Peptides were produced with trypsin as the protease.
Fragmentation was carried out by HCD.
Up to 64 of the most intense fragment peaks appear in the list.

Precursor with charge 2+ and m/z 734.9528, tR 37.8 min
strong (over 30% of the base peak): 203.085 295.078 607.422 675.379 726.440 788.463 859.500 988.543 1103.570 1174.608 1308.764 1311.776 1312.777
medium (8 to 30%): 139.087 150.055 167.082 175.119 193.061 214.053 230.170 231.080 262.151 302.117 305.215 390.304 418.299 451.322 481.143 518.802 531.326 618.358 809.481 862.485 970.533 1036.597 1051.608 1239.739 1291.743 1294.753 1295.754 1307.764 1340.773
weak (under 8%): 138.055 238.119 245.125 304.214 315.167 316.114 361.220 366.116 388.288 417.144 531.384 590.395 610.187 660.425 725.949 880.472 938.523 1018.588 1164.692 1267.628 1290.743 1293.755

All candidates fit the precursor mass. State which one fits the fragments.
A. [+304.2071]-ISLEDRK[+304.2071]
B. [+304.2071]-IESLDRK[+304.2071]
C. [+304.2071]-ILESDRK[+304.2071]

C, sequence [+304.2071]-ILESDRK[+304.2071].

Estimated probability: 98%
Peak annotations:
mz,ion
305.215,tag ion
390.304,a1
418.299,b1
451.322,y1
531.384,b2
590.395,y2-NH3
607.422,y2
660.425,b3
725.949,p-H2O++
726.440,p-NH3++
809.481,y4
862.485,b5
938.523,y5
1018.588,b6
1051.608,y6